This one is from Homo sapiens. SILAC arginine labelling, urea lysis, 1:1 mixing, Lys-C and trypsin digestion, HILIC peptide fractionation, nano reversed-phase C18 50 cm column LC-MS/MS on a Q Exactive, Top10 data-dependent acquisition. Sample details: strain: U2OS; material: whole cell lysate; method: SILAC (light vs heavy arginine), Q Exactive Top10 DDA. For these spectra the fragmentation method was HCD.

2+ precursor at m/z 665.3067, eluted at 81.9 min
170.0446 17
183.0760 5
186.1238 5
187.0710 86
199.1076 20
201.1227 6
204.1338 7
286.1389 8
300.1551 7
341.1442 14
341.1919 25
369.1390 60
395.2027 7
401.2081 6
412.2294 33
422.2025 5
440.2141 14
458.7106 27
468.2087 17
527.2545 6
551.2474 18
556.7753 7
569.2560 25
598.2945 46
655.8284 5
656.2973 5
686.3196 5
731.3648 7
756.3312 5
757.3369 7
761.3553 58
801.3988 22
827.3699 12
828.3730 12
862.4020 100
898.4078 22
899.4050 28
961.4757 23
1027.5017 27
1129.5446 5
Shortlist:
1) (-17.03)-QAGEVTYADAHKG (99%)
Modified residues: cyclisation to pyroglutamate on the N-terminus
Elemental formula: C57H84N16O21
From protein: Serine/arginine-rich splicing factor 4 (SRSF4, Q08170)
Location: 126-138
Species: Homo sapiens
Fragment annotation: {"183.0760": "b(2)", "186.1238": "y(2)-18", "187.0710": "int(GE)", "201.1227": "int(VT)", "204.1338": "y(2)", "286.1389": "int(GEV)", "341.1442": "a(4)", "341.1919": "y(3)", "369.1390": "b(4)", "395.2027": "y(4)-17", "412.2294": "y(4)", "440.2141": "a(5)", "468.2087": "b(5)", "527.2545": "y(5)", "551.2474": "b(6)-18", "569.2560": "b(6)", "598.2945": "y(6)", "656.2973": "parent-18^2", "761.3553": "y(7)", "862.4020": "y(8)", "961.4757": "y(9)"}